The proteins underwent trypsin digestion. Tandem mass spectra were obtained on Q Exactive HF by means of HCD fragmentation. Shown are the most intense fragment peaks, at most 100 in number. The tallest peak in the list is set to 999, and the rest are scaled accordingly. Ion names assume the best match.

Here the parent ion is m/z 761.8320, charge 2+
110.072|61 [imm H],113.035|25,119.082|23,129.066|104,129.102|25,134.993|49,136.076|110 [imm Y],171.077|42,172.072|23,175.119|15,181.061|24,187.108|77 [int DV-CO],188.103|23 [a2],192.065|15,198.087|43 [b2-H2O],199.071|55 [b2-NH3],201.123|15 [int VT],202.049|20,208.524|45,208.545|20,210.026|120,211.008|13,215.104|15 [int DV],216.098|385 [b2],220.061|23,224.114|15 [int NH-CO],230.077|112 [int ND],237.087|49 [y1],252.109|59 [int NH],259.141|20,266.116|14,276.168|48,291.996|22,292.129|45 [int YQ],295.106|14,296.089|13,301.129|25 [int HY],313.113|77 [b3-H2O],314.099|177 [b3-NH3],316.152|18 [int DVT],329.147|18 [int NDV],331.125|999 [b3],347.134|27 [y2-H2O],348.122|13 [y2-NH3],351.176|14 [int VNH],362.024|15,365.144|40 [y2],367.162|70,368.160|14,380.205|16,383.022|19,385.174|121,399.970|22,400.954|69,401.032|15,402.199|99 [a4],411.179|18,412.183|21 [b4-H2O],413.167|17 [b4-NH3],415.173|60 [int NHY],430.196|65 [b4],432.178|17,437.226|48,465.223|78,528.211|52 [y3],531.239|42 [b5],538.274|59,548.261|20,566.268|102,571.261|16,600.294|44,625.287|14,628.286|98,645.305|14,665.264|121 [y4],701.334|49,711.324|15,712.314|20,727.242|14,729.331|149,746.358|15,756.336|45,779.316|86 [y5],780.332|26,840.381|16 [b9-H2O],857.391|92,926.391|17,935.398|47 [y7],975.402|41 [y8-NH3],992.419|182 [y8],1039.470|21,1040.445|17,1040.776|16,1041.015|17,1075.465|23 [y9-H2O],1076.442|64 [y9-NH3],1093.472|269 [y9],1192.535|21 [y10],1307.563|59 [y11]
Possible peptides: {"TNDVTGGVNHYQW[Dioxidation]": 0.90}
Mods: dioxidation on W13; Chemical formula: C65H91N19O24; Monoisotopic mass: 1521.6484 Da; Bond coverage: 10 of 12; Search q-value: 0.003; Neutral mass: 1521.649 Da; Order not fixed by the main ion series: T1-N2, G7-V8